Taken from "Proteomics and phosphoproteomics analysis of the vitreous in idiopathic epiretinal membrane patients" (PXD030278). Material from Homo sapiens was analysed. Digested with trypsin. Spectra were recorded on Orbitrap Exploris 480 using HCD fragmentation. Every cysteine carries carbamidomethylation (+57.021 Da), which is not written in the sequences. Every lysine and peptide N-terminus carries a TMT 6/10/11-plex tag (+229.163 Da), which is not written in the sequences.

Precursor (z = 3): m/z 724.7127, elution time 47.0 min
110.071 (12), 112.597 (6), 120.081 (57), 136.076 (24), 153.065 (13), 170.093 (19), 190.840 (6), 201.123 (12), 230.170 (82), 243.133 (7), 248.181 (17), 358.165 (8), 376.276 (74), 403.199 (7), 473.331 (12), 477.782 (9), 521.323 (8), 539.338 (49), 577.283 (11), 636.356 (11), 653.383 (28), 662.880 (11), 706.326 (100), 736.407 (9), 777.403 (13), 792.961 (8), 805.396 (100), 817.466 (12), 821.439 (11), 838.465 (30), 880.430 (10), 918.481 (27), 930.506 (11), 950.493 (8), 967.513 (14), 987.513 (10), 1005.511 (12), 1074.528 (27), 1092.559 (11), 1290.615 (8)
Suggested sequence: DMTEVISSLENANYK (confidence 99%)
PTMs: only the fixed ones | Elemental formula: C88[13C]8H156N20[15N]2O32S | Theoretical neutral mass: 2171.1186 Da | Matched intensity: 73% | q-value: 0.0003 | Protein match: Complement C2 (C2, P06681)
Annotation:
110.071 12 unassigned
112.597 6 unassigned
120.081 57 unassigned
136.076 24 Y immonium
153.065 13 unassigned
170.093 19 unassigned
190.840 6 unassigned
201.123 12 int. IS
230.170 82 tag ion
243.133 7 int. LE
248.181 17 unassigned
358.165 8 unassigned
376.276 74 y1
403.199 7 unassigned
473.331 12 unassigned
477.782 9 unassigned
521.323 8 unassigned
539.338 49 y2
577.283 11 b3
636.356 11 y3-NH3
653.383 28 y3
662.880 11 unassigned
706.326 100 b4
736.407 9 unassigned
777.403 13 a5
792.961 8 unassigned
805.396 100 b5
817.466 12 unassigned
821.439 11 y5-NH3
838.465 30 y5
880.430 10 unassigned
918.481 27 b6
930.506 11 unassigned
950.493 8 y6-NH3
967.513 14 y6
987.513 10 b7-H2O
1005.511 12 b7
1074.528 27 b8-H2O
1092.559 11 b8
1290.615 8 unassigned